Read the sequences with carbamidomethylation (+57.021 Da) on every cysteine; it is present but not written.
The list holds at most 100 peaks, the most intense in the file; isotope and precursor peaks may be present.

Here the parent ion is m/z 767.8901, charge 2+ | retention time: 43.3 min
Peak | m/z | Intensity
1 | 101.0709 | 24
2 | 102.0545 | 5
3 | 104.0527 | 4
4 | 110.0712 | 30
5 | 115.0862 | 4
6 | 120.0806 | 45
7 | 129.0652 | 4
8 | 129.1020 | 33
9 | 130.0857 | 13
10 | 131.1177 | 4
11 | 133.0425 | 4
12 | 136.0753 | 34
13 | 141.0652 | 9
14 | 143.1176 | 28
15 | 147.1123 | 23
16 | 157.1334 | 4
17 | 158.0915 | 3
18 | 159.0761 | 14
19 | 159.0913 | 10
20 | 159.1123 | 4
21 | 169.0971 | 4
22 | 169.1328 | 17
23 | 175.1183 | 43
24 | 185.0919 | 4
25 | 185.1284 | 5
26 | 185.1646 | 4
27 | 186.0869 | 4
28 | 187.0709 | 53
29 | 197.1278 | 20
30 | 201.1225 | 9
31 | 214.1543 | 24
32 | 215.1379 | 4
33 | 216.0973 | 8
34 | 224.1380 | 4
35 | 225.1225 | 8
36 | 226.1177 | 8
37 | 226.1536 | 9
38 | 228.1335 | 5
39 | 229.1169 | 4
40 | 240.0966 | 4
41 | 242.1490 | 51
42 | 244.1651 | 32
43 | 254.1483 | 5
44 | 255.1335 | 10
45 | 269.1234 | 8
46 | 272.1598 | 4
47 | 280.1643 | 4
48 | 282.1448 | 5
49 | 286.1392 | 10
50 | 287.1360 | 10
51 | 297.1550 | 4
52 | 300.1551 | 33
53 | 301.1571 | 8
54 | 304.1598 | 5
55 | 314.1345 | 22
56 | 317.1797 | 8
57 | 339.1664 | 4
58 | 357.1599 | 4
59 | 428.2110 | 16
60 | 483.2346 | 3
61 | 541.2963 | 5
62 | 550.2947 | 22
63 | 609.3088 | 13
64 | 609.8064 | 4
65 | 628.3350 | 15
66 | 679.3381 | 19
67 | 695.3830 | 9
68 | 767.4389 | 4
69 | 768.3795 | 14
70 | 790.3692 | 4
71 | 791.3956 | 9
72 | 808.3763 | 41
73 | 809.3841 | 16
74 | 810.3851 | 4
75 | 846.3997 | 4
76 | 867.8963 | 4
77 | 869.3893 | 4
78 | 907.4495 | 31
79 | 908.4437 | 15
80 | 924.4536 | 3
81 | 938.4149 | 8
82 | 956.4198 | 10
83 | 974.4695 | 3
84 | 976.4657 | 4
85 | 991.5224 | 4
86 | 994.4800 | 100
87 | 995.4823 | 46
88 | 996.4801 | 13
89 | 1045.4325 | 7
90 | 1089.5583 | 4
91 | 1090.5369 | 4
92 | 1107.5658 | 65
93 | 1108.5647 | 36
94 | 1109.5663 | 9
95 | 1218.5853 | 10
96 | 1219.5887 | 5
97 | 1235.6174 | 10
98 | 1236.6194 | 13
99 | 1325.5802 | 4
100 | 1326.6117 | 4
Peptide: DALQLSVEEFVER
Confidence: 99%
Modified residues: none
Theoretical neutral mass: 1533.7675 Da
Error: -1.2 ppm
Explained intensity: 62%
Backbone bonds with an ion: 10 of 12
Species: Homo sapiens
Observed mass: 1533.766 Da
Residues the ladder does not order: D1-A2, F10-V11
Interpreted peaks: 101.0709 (immonium Q); 102.0545 (immonium E); 120.0806 (immonium F); 157.1334 (internal AL-CO); 158.0915 (y1-NH3); 159.0761 (a2); 175.1183 (y1); 185.1284 (internal AL); 187.0709 (b2); 201.1225 (internal LS); 214.1543 (internal LQ-CO); 229.1169 (internal VE); 242.1490 (internal LQ); 272.1598 (a3); 282.1448 (b3-H2O); 287.1360 (y2-NH3); 300.1551 (b3); 301.1571 (b3 iso1); 304.1598 (y2); 428.2110 (b4); 541.2963 (b5); 550.2947 (y4); 609.3088 (y10-H2O^2); 609.8064 (y10-H2O^2 iso1); 628.3350 (b6); 679.3381 (y5); 790.3692 (y6-H2O); 808.3763 (y6); 809.3841 (y6 iso1); 810.3851 (y6 iso2); 907.4495 (y7); 976.4657 (y8-H2O); 994.4800 (y8); 995.4823 (y8 iso1); 996.4801 (y8 iso2); 1089.5583 (y9-H2O); 1090.5369 (y9-NH3); 1107.5658 (y9); 1108.5647 (y9 iso1); 1109.5663 (y9 iso2); 1218.5853 (y10-NH3); 1219.5887 (y10-NH3 iso1); 1235.6174 (y10); 1236.6194 (y10 iso1)

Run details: The sample was taken from Homo sapiens. Conditions of this sample: run type: fraction series; strain: HCCLM3; material: cells; health: hepatocellular carcinoma; method: Q Exactive, data-dependent LC-MS/MS. Peptide fragmentation: HCD.